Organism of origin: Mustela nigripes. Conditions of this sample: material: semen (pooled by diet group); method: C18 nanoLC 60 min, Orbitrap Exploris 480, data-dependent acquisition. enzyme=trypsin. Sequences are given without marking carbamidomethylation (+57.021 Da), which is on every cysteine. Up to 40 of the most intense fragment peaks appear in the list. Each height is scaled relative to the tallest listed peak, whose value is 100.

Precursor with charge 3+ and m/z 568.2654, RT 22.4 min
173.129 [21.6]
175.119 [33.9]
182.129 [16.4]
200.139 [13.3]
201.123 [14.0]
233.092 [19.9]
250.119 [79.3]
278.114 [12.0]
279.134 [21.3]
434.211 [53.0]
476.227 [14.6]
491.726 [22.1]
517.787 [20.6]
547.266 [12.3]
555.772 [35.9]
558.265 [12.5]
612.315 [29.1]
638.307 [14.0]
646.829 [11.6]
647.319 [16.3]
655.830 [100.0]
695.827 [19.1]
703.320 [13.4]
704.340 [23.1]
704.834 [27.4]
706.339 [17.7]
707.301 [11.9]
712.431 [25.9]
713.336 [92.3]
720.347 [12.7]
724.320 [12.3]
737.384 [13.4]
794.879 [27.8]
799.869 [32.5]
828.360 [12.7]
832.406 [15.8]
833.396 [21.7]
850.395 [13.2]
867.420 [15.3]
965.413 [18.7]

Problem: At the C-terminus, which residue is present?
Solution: R, that is, arginine.

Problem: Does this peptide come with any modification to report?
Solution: No, there is none to report.

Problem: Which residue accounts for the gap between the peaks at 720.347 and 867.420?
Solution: With a residue mass of 147.068, phenylalanine (F) matches the gap of 147.073.

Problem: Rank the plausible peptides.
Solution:
* NYDSLKDFEEMRR, probability 99%

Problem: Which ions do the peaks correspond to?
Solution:
- 173.129: int(SL-CO)
- 175.119: y1
- 201.123: int(SL)
- 250.119: a2
- 278.114: b2
- 434.211: y6^2
- 491.726: y7^2
- 555.772: y8^2
- 612.315: y9^2
- 646.829: y10-H2O^2
- 647.319: y10-NH3^2
- 655.830: y10^2
- 703.320: y5-NH3
- 704.340: y11-H2O^2
- 704.834: y11-NH3^2
- 720.347: y5
- 794.879: y12^2
- 850.395: y6-NH3
- 867.420: y6
- 965.413: y7-NH3

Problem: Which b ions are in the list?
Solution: b2.

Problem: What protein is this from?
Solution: Cytochrome c oxidase subunit 6C (G9L0C4, Mustela putorius), residues 61 to 73.